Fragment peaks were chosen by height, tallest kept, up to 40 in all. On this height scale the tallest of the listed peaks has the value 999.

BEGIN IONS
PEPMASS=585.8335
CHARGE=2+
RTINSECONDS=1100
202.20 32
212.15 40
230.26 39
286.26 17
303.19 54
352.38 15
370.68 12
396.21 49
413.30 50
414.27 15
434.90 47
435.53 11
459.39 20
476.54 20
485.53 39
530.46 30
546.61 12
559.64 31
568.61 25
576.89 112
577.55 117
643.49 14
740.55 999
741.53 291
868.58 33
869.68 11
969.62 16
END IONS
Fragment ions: y7+ at 740.55, y7+ isotope at 741.53, precursor-H2O++ at 576.89, b3+ at 303.19, b4-H2O+ at 413.30, y8++ at 434.90, y9++ at 485.53, y8+ at 868.58, b2+ at 202.20, y5+ at 530.46, y4+ at 459.39, y8+ isotope at 869.68
Sequence: SNTKPIANLGR
How sure: 99%
Modifications: none
Formula: C49H87N17O16
Monoisotopic mass: 1169.6517 Da
Share of listed intensity explained: 80%
Cleavages seen: 5 of 10
Residues the ladder does not order: S1-N2, P5-I6, N8-R11

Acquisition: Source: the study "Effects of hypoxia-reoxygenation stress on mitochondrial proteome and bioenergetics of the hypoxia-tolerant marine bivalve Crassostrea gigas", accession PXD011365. The sample analysed here came from Magallana gigas. Sample conditions: material: gill mitochondria. Protein digestion was performed with trypsin. The peptide ions were fragmented by CID. Low-resolution MS/MS; allow 0.5 m/z on fragment masses.